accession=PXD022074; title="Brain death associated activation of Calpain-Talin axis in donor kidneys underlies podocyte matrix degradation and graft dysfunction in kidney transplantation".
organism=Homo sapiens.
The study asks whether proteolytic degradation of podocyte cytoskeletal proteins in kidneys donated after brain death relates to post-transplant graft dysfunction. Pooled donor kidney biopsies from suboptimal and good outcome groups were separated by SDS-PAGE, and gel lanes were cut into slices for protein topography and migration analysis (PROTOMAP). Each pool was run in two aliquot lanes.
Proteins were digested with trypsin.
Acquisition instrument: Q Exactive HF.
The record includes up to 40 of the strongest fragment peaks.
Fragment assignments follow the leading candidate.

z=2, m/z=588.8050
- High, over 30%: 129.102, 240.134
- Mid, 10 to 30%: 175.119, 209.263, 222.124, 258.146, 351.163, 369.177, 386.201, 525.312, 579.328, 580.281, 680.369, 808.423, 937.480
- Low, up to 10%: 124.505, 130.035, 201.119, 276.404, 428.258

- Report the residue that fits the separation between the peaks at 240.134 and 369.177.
  The residue matching the gap of 129.043 is glutamate (E), residue mass 129.043.

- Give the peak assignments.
  * 129.102 = y1-H2O
* 222.124 = b2-H2O
* 240.134 = b2
* 258.146 = y2-H2O
* 351.163 = b3-H2O
* 369.177 = b3
* 386.201 = internal KEQ
* 579.328 = y4
* 580.281 = precursor-NH3²⁺
* 680.369 = y5
* 808.423 = y6
* 937.480 = y7

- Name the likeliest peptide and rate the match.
  (-17.03)-QKEQTFREK 99%

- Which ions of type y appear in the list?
  y4, y5, y6 and y7.

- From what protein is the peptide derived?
  2-hydroxyacyl-CoA lyase 2 (ILVBL, A1L0T0), residues 428 to 436.

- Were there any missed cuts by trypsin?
  Cleavage did not occur after K2 and R7; the total is 2.